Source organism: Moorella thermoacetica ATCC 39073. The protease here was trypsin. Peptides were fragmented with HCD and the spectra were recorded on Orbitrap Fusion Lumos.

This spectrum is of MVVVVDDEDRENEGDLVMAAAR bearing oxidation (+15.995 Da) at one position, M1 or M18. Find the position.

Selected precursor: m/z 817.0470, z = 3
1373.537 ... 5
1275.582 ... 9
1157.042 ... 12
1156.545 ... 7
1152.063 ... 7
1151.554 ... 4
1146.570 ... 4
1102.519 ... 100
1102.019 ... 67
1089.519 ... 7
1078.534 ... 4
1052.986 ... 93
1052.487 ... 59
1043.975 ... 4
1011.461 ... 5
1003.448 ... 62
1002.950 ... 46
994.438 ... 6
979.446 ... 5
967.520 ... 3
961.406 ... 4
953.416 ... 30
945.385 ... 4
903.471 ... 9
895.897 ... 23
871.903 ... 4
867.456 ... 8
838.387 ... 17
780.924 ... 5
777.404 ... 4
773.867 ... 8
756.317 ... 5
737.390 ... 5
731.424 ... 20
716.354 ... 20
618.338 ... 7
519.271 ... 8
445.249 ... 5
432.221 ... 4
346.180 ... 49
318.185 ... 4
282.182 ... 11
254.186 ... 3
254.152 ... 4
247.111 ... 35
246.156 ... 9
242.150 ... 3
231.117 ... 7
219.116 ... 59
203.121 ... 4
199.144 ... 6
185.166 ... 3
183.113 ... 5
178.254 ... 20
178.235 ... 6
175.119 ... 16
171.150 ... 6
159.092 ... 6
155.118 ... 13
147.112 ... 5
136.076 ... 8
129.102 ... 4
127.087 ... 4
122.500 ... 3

The site that agrees with b3 at 346.180, y19^2 at 1052.487 and y20^2 at 1102.019 is M1 and not M18. The site is M1: M[Oxidation]VVVVDDEDRENEGDLVMAAAR.

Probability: 0.99
What each peak is:
* 1102.519 = y20^2 iso1
* 1052.986 = y19^2 iso1
* 1102.019 = y20^2
* 1003.448 = y18^2 iso1
* 1052.487 = y19^2
* 219.116 = a2
* 346.180 = b3
* 1002.950 = y18^2
* 247.111 = b2
* 953.416 = y17^2
* 895.897 = y16^2
* 731.424 = y7
* 716.354 = y13^2
* 838.387 = y15^2
* 175.119 = y1
* 282.182 = b3-64
* 903.471 = y9
* 246.156 = y2
* 773.867 = y14^2
* 519.271 = y5
* 1152.063 = y21^2 iso1
* 231.117 = internal VM
* 618.338 = y6
* 199.144 = internal VV
* 171.150 = internal VV-28
* 994.438 = y18-17^2
* 183.113 = b2-64
* 445.249 = b4
* 203.121 = internal VM-28
* 1151.554 = y21^2
* 318.185 = a3
* 1043.975 = y19-17^2